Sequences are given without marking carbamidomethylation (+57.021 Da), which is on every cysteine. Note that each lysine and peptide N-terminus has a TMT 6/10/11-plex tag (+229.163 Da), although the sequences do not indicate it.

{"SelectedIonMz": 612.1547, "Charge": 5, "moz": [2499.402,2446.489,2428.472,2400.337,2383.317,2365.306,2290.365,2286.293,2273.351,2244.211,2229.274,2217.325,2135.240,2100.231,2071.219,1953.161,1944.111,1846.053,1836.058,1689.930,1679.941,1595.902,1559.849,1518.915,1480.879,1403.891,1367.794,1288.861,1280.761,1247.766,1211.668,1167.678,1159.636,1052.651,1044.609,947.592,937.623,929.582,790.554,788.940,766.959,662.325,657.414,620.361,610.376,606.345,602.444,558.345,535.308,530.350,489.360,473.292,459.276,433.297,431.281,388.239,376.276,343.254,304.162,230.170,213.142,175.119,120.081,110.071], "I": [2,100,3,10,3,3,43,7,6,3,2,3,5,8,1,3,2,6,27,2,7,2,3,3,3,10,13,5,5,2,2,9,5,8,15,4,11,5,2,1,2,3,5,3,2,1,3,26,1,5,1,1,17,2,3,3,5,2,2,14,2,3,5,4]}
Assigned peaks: 120.08 Imm-F | 230.17 intact tag | 376.28 y1+ | 388.24 b2+ | 431.28 a3+ | 433.30 y2+ | 459.28 b3+ | 530.35 a4+ | 558.35 b4+ | 620.36 FKD internal | 657.41 b5+ | 788.94 b11++ | 790.55 y3+ | 937.62 y4+ | 1052.65 y5+ | 1167.68 y6+ | 1280.76 y7+ | 1367.79 y8+ | 1480.88 y9+ | 1559.85 b11-NH3+ | 1595.90 y10+ | 1953.16 y11+ | 2100.23 y12+ | 2229.27 y13+ | 2286.29 y14+ | 2383.32 y15-NH3+ | 2400.34 y15+ | 2499.40 y16+
Possible sequences: {"GTAVVNGEFKDLSLDDFKGK": 0.99}
Mods: only the fixed ones
Formula: C127[13C]16H230N28[15N]4O40
Theoretical neutral mass: 3055.7365 Da
Mass error: +0.2 ppm
Intensity explained: 39%
Organism: Homo sapiens
Observed mass: 3055.737 Da
Order not fixed by the main ion series: G1-T2

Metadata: The sample was taken from Homo sapiens. Sample details: material: esophageal biopsy; multiplexed: Barrett's esophagus, paired adjacent normal and non-Barrett's control biopsies. Digestion protease: trypsin. The experiment used Q Exactive HF-X as its mass spectrometer. Multiply charged fragments may be listed at their singly charged m/z, since the data were charge-deconvoluted.